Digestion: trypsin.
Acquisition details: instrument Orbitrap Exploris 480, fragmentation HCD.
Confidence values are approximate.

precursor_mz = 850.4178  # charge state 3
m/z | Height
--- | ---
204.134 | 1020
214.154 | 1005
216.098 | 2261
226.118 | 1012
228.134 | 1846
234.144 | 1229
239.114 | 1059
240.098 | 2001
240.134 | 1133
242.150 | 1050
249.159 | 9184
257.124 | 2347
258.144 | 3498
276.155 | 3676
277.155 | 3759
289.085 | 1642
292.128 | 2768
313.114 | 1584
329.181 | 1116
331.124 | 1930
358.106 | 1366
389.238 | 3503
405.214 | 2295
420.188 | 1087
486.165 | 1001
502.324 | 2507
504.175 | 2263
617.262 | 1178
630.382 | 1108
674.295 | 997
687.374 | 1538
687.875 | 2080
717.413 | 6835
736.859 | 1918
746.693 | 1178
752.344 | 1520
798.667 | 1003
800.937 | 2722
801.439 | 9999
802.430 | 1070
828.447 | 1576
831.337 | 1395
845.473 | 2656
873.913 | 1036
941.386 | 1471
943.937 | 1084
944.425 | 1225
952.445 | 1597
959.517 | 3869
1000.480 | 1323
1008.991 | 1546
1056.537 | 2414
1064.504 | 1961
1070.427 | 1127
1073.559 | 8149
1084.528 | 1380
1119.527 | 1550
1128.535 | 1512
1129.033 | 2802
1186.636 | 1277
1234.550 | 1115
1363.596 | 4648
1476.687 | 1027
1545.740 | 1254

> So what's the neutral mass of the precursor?
That works out to 2548.232 Da: (m/z − 1.00728) × 3.

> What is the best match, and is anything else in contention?
#1 LYQQLDDKDDEINNQSQLIEK (99%)

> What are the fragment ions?
  276.16 y_2
  389.24 y_3
  502.32 y_4
  630.38 y_5
  717.41 y_6
  845.47 y_7
  959.52 y_8
  1073.56 y_9
  1186.64 y_10
  1545.74 y_13
  952.45 y_16(2+)
  1008.99 y_17(2+)
  277.16 b_2
  405.21 b_3
  1119.53 b_9
  1234.55 b_10
  1363.60 b_11
  1476.69 b_12
  258.14 y_2-H2O
  828.45 y_7-NH3
  1056.54 y_9-NH3
  943.94 y_16-NH3(2+)
  1000.48 y_17-NH3(2+)
  1064.50 y_18-NH3(2+)
  1128.54 b_19-H2O(2+)
  1129.03 b_19-NH3(2+)
  249.16 a_2
  214.15 internal QL-CO
  216.10 internal QS
  228.13 internal IN
  242.15 internal QL
  257.12 internal QQ
  292.13 internal YQ
  329.18 internal SQL
  420.19 internal YQQ

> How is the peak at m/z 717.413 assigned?
It is y_6 at m/z 717.413: the last 6 residues (SQLIEK), charge 1+.

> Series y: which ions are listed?
y2, y3, y4, y5, y6, y7, y8, y9, y10, y13, y16 and y17.

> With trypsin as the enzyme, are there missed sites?
1, C-terminal to K8.

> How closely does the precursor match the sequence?
Theoretical m/z = 850.4170, thus error = +0.9 ppm.